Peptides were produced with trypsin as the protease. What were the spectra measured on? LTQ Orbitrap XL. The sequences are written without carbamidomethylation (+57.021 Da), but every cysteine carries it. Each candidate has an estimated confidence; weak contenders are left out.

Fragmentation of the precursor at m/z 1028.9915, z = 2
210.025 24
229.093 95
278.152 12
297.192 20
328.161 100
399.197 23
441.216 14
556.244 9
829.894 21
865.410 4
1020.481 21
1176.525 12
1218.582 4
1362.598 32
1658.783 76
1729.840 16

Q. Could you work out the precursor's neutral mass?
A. Applying (m/z − 1.00728) × 2 yields 2055.968 Da.

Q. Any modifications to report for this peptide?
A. None to report.

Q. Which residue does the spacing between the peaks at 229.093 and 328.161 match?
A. The gap amounts to 99.068; the matching residue is valine (V) at residue mass 99.068.

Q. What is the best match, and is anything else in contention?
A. NNVAPAKWTYENIDYMK (prob. 0.99)

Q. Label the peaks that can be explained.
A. 328.161 -> b3, 229.093 -> b2, 1658.783 -> y13, 1362.598 -> y10, 399.197 -> b4, 1020.481 -> p-NH3^2, 829.894 -> y13^2, 297.192 -> int(PAK), 1729.840 -> y14, 441.216 -> y3, 278.152 -> y2, 1176.525 -> y9, 556.244 -> y4, 865.410 -> y14^2